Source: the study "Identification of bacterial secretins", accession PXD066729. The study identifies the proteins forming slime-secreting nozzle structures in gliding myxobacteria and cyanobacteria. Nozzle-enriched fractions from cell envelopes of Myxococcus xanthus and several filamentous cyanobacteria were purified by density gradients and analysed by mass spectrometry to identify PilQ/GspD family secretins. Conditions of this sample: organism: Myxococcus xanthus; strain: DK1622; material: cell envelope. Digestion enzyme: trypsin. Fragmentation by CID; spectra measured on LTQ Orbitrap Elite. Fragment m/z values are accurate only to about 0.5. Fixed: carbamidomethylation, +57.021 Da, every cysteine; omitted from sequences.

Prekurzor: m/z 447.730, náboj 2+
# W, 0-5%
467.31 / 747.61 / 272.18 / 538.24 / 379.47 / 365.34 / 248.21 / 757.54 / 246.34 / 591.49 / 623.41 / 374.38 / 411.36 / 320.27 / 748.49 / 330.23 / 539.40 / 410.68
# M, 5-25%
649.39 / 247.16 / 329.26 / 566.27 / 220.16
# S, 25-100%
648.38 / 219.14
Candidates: {"FVGM[+31.9898]VGPR": "highly likely, 90%"}
Formula: C39H63N11O11S
Calculated monoisotopic mass: 893.4429 Da
Matched intensity: 89%
Cleavages seen: 5 of 7
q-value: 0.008
Measured neutral mass: 893.445 Da
Residues whose order the peaks leave open: G3-M4, P7-R8
Ion assignments:
272.18 → y2
329.26 → y3
648.38 → y6
747.61 → y7
247.16 → b2
467.31 → b4
566.27 → b5
219.14 → a2
538.24 → a5
649.39 → y6 13C
748.49 → y7 13C